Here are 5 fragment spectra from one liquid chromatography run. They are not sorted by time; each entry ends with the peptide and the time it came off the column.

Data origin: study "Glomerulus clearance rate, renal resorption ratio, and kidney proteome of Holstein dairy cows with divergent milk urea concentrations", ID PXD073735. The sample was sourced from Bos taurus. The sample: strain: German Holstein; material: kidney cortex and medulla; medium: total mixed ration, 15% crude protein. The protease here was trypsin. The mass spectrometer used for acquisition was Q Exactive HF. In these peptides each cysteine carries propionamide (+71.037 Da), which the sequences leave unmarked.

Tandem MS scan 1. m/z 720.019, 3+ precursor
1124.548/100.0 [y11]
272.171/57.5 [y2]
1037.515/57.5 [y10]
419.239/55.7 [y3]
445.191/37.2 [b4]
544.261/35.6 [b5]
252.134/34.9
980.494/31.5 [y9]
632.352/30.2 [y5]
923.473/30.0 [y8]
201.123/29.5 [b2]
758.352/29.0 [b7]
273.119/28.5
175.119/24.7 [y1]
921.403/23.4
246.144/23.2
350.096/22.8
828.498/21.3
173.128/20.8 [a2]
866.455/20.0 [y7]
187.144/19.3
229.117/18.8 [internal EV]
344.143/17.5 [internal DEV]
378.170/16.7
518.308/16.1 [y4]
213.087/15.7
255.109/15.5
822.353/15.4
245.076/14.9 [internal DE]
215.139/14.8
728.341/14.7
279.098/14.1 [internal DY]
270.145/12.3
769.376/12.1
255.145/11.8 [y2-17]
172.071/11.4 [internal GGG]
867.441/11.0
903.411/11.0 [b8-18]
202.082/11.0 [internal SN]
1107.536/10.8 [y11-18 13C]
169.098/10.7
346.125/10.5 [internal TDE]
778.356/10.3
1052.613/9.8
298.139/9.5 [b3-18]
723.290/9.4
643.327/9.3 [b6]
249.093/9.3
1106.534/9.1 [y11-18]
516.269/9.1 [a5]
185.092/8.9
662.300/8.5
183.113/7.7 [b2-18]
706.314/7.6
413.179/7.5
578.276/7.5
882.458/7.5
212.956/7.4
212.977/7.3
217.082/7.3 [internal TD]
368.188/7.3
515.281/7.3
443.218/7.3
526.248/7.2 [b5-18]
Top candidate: VTDEVVDYISGGGFSNVFPR - 99%
Eluted at 81.3 min

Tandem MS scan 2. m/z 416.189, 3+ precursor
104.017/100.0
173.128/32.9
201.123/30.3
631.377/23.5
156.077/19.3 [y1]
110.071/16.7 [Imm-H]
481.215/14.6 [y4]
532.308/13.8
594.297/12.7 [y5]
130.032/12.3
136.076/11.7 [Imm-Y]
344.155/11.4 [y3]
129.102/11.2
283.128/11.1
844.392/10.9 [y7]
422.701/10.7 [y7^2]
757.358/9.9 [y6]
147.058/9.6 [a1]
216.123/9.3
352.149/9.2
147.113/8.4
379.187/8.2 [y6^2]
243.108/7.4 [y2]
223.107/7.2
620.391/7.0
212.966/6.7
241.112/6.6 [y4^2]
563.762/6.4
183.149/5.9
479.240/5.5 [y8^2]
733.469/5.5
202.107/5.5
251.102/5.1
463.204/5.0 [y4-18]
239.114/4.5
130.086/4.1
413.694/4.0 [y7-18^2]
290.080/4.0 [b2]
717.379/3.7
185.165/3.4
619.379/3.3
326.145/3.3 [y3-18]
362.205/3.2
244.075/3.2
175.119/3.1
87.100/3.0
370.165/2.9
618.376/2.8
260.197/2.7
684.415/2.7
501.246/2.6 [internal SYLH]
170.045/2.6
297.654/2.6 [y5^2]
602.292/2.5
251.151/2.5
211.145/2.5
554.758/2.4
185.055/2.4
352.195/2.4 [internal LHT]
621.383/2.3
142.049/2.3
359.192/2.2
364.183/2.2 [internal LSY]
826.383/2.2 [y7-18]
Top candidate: CDLSYLHTSH - 99%
Eluted at 36.7 min

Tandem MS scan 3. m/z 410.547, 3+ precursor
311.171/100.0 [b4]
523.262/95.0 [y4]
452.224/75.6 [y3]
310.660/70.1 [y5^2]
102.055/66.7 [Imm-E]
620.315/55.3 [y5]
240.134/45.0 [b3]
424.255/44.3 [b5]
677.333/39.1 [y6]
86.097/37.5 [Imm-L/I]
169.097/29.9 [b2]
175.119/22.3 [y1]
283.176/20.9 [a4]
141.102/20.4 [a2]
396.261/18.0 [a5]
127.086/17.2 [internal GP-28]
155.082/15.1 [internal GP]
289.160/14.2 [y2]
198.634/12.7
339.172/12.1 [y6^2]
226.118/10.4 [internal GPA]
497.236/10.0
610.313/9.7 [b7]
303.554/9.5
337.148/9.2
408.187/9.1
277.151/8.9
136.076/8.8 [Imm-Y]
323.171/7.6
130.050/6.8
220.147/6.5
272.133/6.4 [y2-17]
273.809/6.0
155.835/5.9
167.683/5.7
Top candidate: PAAAIEGPAYNR - 99%
Eluted at 48.6 min

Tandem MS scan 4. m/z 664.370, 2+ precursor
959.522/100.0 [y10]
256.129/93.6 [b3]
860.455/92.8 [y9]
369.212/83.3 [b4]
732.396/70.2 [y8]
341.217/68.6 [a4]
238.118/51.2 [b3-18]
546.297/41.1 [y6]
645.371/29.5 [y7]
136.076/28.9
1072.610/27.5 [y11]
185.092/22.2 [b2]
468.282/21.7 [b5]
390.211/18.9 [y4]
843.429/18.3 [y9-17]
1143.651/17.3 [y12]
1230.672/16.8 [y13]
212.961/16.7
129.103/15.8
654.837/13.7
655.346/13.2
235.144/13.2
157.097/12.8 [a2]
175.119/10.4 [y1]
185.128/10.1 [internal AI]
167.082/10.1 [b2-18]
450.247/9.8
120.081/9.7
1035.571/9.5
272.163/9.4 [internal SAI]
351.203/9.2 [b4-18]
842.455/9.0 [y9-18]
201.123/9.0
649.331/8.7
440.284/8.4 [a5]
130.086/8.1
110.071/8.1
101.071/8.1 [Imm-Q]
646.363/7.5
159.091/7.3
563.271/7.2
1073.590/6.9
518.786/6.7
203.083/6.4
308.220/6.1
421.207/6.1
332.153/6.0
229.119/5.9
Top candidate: PSAIVQSVGVSAGR - 99%
Eluted at 63.4 min

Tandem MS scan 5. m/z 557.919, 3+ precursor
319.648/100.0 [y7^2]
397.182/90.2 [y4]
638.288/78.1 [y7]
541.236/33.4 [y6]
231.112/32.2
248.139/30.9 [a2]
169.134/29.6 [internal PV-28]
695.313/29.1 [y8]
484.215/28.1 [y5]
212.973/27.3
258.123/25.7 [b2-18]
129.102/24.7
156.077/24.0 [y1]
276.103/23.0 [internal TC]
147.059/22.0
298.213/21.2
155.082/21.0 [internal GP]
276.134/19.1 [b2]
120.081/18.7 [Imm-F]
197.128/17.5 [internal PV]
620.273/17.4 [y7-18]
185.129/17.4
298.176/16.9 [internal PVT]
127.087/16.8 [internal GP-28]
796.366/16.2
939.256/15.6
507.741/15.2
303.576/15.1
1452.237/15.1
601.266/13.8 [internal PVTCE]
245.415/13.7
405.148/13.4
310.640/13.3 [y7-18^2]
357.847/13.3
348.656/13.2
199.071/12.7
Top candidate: QFPVTCETGPGSPSGH - 99%
Eluted at 41.9 min